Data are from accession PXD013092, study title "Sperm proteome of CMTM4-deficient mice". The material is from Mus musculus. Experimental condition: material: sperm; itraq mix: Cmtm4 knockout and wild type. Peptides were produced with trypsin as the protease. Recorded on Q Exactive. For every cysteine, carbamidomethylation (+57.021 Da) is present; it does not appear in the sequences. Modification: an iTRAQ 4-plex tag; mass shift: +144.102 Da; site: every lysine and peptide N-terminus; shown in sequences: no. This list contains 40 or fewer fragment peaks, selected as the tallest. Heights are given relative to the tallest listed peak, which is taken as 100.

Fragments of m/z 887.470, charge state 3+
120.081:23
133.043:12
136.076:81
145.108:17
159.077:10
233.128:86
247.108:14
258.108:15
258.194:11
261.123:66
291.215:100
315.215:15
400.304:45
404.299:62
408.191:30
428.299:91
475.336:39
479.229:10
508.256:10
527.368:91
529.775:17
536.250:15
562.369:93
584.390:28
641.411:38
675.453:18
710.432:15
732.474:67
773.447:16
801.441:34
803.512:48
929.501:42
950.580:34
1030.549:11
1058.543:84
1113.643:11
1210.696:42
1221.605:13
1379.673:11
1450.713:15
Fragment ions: 120.081 is F immonium; 133.043 is C(cam) immonium; 136.076 is Y immonium; 145.108 is whole tag; 159.077 is internal TG; 233.128 is internal PY-CO; 258.108 is internal QE; 258.194 is b1; 261.123 is internal PY; 291.215 is y1; 315.215 is b2; 400.304 is a3; 404.299 is y2; 408.191 is internal PYF; 428.299 is b3; 475.336 is y3; 479.229 is internal APYF; 527.368 is b4; 536.250 is internal PYFAG; 562.369 is y4; 584.390 is b5; 641.411 is b6; 675.453 is y5; 732.474 is y6; 773.447 is a7; 801.441 is b7; 803.512 is y7; 929.501 is b8; 950.580 is y8; 1030.549 is a9; 1058.543 is b9; 1113.643 is y9; 1210.696 is y10; 1221.605 is b10; 1379.673 is b12; 1450.713 is b13
Peptide call: IGIVGGCQEYTGAPYFAGISALK, 0.99
Theoretical neutral mass: 2659.3923 Da; Backbone bonds with an ion: 21 of 22; Species: Mus musculus; Neutral mass: 2659.388 Da; Order not shown by the fragments: T11-G12